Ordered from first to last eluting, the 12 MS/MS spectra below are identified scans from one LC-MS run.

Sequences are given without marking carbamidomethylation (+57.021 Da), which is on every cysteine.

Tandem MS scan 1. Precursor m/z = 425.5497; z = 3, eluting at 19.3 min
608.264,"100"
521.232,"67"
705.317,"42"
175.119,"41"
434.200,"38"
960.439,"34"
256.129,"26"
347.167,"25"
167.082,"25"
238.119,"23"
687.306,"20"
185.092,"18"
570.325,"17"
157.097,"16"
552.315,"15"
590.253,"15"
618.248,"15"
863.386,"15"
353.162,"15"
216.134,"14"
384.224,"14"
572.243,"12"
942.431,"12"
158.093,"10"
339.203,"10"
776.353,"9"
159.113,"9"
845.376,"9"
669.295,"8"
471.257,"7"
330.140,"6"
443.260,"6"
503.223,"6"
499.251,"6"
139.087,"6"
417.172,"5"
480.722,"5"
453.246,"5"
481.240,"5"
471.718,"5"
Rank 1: VSKPSAPSSSGDR
Match confidence: very strong
Theoretical neutral mass: 1273.6262 Da | Error: +0.8 ppm
Peak labels: internal-PS-28 = 157.097, y1-17 = 158.093, a2 = 159.113, internal-PS-18 = 167.082, y1 = 175.119, internal-PS = 185.092, internal-SK = 216.134, internal-PSA-18 = 238.119, internal-PSA = 256.129, y3-17 = 330.140, y3 = 347.167, y7^2 = 353.162, internal-KPSA = 384.224, y4-17 = 417.172, y4 = 434.200, y10-18^2 = 471.718, y10^2 = 480.722, y5-18 = 503.223, y5 = 521.232, b6-18 = 552.315, b6 = 570.325, y6-18 = 590.253, y6 = 608.264, y7-18 = 687.306, y7 = 705.317, y8 = 776.353, y9-18 = 845.376, y9 = 863.386, y10-18 = 942.431, y10 = 960.439

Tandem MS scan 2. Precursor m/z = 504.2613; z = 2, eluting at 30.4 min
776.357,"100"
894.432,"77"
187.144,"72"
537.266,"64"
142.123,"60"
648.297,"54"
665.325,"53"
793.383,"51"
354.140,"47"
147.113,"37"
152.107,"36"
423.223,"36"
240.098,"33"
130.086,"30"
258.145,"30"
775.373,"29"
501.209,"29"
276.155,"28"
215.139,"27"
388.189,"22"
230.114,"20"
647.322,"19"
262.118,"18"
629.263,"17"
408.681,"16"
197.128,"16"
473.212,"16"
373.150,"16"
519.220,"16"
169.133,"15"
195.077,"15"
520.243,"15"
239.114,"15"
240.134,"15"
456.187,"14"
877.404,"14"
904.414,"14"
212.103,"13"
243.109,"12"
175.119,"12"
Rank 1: LTQQNFEK
Match confidence: very strong
Theoretical neutral mass: 1006.5084 Da | Error: -0.3 ppm
Peak labels: y1-17 = 130.086, y1 = 147.113, a2 = 187.144, b2-18 = 197.128, internal-TQ-18 = 212.103, b2 = 215.139, internal-TQ = 230.114, internal-QN = 243.109, y2-18 = 258.145, internal-NF = 262.118, y2 = 276.155, y6-18^2 = 388.189, y3 = 423.223, internal-QNFE = 519.220, y4-17 = 520.243, y4 = 537.266, y5-17 = 648.297, y5 = 665.325, y6-18 = 775.373, y6-17 = 776.357, y6 = 793.383, y7-17 = 877.404, y7 = 894.432

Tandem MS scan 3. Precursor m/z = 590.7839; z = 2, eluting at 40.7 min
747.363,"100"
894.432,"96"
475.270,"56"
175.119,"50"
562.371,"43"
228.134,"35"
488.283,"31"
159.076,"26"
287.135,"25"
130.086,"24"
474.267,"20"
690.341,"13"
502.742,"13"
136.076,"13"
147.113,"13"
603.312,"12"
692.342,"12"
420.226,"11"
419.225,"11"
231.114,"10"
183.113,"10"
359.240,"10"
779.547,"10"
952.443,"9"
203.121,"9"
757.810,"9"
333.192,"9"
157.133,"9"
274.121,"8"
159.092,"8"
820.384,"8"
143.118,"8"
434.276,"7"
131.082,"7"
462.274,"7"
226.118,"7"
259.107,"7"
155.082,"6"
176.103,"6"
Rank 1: TGQFGSDEAIR
Match confidence: very strong
Theoretical neutral mass: 1179.5520 Da | Error: +1.0 ppm
Peak labels: a2 = 131.082, b2 = 159.076, y1 = 175.119, b3 = 287.135, y3 = 359.240, y4 = 488.283, y9-18^2 = 502.742, y5 = 603.312, y6 = 690.341, y7 = 747.363, y8 = 894.432

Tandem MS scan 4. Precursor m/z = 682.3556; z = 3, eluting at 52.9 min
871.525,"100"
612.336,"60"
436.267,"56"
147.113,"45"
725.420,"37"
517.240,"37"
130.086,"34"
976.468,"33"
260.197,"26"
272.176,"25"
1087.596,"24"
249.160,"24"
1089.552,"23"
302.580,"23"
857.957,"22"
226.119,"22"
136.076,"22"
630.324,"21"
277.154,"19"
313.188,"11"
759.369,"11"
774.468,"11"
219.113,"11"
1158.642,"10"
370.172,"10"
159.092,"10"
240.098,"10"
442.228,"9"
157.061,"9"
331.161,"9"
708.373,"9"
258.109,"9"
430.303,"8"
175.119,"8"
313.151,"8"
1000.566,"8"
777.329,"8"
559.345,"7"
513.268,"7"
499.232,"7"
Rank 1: SDKWIEQASEPSKEAVIK
Match confidence: very strong
Theoretical neutral mass: 2044.0477 Da | Error: -1.3 ppm
Peak labels: y1-17 = 130.086, y1 = 147.113, imm(W) = 159.092, internal-EQ-18 = 240.098, internal-EQ = 258.109, y2 = 260.197, b3-18 = 313.151, internal-PSK = 313.188, b3 = 331.161, y4 = 430.303, y8^2 = 436.267, internal-IEQA = 442.228, b4-18 = 499.232, internal-PSKEA = 513.268, b4 = 517.240, y5 = 559.345, internal-PSKEAV = 612.336, b5 = 630.324, y13^2 = 708.373, b6 = 759.369, y7 = 774.468, y15^2 = 857.957, y8 = 871.525, y9 = 1000.566, y10 = 1087.596, y11 = 1158.642

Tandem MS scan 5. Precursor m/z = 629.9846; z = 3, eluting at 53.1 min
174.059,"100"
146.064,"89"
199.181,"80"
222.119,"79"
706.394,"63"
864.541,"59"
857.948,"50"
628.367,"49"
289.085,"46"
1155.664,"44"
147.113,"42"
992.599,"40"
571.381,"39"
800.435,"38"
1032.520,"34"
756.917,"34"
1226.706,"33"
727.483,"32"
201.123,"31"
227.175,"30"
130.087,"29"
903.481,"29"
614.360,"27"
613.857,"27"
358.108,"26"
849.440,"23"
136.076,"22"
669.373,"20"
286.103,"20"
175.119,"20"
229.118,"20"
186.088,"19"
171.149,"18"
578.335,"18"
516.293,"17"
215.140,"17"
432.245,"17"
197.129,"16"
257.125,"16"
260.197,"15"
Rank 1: (ac)-MDSTGQAYQHRPLTIK
Match confidence: very strong
Theoretical neutral mass: 1886.9309 Da | Error: +0.6 ppm
Peak labels: y1-17 = 130.087, imm(Y) = 136.076, a1 = 146.064, y1 = 147.113, b1 = 174.059, internal-GQ = 186.088, internal-LT-18 = 197.129, internal-LT = 215.140, internal-GQA = 257.125, y2 = 260.197, b2 = 289.085, b3-18 = 358.108, y5 = 571.381, y9^2 = 578.335, y10^2 = 613.857, y10^2+i = 614.360, y11-17^2 = 669.373, y12^2 = 706.394, y6 = 727.483, y13^2 = 756.917, y14^2 = 800.435, y15-17^2 = 849.440, y15^2 = 857.948, y7 = 864.541, y8 = 992.599, y9 = 1155.664, y10 = 1226.706

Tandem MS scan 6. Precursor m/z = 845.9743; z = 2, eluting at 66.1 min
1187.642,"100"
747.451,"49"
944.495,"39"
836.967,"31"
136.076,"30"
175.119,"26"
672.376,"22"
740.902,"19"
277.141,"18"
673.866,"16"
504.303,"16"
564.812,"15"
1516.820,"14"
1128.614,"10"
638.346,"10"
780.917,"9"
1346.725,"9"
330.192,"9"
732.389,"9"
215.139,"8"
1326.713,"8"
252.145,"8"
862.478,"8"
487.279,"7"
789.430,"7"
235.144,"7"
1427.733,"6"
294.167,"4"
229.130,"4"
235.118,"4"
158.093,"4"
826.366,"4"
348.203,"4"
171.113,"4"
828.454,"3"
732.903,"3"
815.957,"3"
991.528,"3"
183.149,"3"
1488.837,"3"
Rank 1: LPHRPVEDLAFAVAR
Match confidence: very strong
Theoretical neutral mass: 1689.9315 Da | Error: +1.5 ppm
Peak labels: y1-17 = 158.093, internal-AV = 171.113, y1 = 175.119, a2 = 183.149, y2-17 = 229.130, internal-PH = 235.118, internal-HR = 294.167, b3-18 = 330.192, b3 = 348.203, b4-17 = 487.279, b4 = 504.303, b10^2 = 564.812, b11^2 = 638.346, y12^2 = 672.376, b12^2 = 673.866, y13-17^2 = 732.389, y13^2 = 740.902, y7 = 747.451, y14-17^2 = 780.917, y14^2 = 789.430, precursor-18^2 = 836.967, y8 = 862.478, b8 = 944.495, y9 = 991.528, b10 = 1128.614, y11 = 1187.642, y12-17 = 1326.713, b12 = 1346.725, a14 = 1488.837, b14 = 1516.820

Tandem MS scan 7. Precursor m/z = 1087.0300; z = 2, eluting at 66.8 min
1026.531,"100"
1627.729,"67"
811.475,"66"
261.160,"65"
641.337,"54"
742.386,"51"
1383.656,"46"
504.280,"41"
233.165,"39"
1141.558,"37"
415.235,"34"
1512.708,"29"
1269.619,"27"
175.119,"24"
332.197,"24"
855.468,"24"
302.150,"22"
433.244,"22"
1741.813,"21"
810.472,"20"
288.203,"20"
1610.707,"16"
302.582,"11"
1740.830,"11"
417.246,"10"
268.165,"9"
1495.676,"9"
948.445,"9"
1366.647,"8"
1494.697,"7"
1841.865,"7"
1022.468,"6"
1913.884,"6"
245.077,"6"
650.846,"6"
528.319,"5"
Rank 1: LFATIDENQDGNLTHSELR
Match confidence: very strong
Theoretical neutral mass: 2172.0447 Da | Error: +0.3 ppm
Peak labels: y1 = 175.119, a2 = 233.165, internal-DE = 245.077, b2 = 261.160, y2 = 288.203, b3 = 332.197, b4-18 = 415.235, y3 = 417.246, b4 = 433.244, y4 = 504.280, b5-18 = 528.319, y5 = 641.337, y6 = 742.386, y7 = 855.468, y17-17^2 = 948.445, y9 = 1026.531, y10 = 1141.558, y11 = 1269.619, y12-17 = 1366.647, y12 = 1383.656, y13-18 = 1494.697, y13-17 = 1495.676, y13 = 1512.708, y14-17 = 1610.707, y14 = 1627.729, y15 = 1740.830, y16 = 1841.865

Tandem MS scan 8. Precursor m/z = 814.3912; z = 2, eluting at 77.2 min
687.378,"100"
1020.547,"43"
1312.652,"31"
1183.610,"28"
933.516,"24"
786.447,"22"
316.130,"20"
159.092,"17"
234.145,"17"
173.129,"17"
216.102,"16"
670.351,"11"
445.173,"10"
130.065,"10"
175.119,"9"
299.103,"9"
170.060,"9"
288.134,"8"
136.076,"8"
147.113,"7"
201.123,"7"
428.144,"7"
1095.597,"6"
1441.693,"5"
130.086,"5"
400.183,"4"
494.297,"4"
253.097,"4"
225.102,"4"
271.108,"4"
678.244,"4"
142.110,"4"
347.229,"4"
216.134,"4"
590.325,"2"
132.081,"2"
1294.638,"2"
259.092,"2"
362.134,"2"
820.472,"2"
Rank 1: WEEYSFVPSSQIR
Match confidence: very strong
Theoretical neutral mass: 1626.7678 Da | Error: +0.0 ppm
Peak labels: imm(Y) = 136.076, imm(W) = 159.092, y1 = 175.119, internal-EE = 259.092, a2 = 288.134, b2 = 316.130, internal-PSSQ = 400.183, b3 = 445.173, y5 = 590.325, y6-17 = 670.351, y6 = 687.378, y7 = 786.447, y8 = 933.516, y9 = 1020.547, y10 = 1183.610, y11-18 = 1294.638, y11 = 1312.652, y12 = 1441.693

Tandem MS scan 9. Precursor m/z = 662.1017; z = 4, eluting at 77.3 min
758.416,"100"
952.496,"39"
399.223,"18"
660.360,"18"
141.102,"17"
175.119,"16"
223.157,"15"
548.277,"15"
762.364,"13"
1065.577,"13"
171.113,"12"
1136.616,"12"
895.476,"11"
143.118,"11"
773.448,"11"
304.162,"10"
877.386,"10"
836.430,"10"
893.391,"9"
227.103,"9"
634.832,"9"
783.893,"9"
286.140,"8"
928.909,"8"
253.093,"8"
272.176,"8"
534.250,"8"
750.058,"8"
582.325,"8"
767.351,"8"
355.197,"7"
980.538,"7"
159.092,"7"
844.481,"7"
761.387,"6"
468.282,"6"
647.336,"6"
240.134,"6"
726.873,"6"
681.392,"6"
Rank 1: LGLDPEKINVNGGAMAIGHPLGSTGAR
Match confidence: strong
Theoretical neutral mass: 2644.3755 Da | Error: +0.8 ppm
Peak labels: a2 = 143.118, b2 = 171.113, y1 = 175.119, internal-PE = 227.103, internal-GLD = 286.140, internal-PEK = 355.197, b4 = 399.223, internal-PEKI = 468.282, y6 = 548.277, internal-PEKIN = 582.325, internal-PEKINV = 681.392, y16^2 = 726.873, y8 = 758.416, y17^2 = 783.893, y9 = 895.476, y10 = 952.496, b9 = 980.538, y11 = 1065.577, y12 = 1136.616
Probable second peptide in the scan: RIWFGIATAHDFESHDDITEER/4 at m/z 662.07, with y2 = 304.162, y4 = 534.250, y5 = 647.336, b5 = 660.360, y6 = 762.364, b6 = 773.448, b7 = 844.481, y7 = 877.386

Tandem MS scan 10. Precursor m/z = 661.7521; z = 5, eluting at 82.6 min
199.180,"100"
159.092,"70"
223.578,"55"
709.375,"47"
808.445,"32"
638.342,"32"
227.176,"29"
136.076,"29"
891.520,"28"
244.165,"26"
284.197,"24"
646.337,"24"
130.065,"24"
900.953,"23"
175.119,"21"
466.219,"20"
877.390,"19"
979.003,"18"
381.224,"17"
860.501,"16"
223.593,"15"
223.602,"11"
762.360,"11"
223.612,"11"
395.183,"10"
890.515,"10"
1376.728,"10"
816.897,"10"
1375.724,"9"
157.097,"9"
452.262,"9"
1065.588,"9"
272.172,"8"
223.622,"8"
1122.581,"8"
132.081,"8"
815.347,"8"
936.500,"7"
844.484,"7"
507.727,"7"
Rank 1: IIGVSNTASQHLATLTGHQGPVWQVAWAHPK
Match confidence: strong
Theoretical neutral mass: 3303.7265 Da | Error: -0.7 ppm
Peak labels: internal-GV = 157.097, imm(W) = 159.092, a2 = 199.180, b2 = 227.176, y2 = 244.165, b3 = 284.197, y3 = 381.224, internal-WAH = 395.183, y4 = 452.262, internal-AWAH = 466.219, y5 = 638.342, y6 = 709.375, y7 = 808.445, y8 = 936.500, y9 = 1122.581, y12 = 1375.724, b14-17 = 1376.728

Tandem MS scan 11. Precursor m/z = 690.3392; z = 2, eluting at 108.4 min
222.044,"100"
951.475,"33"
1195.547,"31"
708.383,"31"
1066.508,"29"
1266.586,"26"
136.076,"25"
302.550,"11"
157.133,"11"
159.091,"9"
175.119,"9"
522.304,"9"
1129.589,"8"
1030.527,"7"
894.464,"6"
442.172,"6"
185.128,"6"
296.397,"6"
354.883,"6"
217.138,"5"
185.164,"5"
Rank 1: IAEDGWWSIFR
Match confidence: very strong
Theoretical neutral mass: 1378.6670 Da | Error: -2.3 ppm
Peak labels: a2 = 157.133, imm(W) = 159.091, y1 = 175.119, b2 = 185.128, y4 = 522.304, y5 = 708.383, y6 = 894.464, y7 = 951.475, y8 = 1066.508, y9 = 1195.547, y10 = 1266.586

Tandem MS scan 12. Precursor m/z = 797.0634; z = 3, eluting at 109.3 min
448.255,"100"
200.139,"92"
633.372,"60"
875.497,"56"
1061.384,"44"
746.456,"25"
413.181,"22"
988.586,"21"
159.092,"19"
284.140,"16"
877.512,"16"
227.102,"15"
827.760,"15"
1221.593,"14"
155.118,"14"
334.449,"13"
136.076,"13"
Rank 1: NLPWECTEEELIELGKPFGK
Match confidence: strong
Theoretical neutral mass: 2388.1671 Da | Error: +0.5 ppm
Peak labels: imm(W) = 159.092, a2 = 200.139, internal-PW = 284.140, internal-PWE = 413.181, y4 = 448.255, y6 = 633.372, y7 = 746.456, y8 = 875.497, y9 = 988.586

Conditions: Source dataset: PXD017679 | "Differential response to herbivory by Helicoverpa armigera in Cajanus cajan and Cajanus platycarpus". The sample was prepared from Cajanus cajan. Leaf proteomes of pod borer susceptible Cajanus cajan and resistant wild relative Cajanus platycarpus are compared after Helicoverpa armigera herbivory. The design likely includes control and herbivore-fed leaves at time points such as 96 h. Experimental condition: material: leaf. Enzymatic digestion was performed using trypsin. The measurements were made on Q Exactive HF.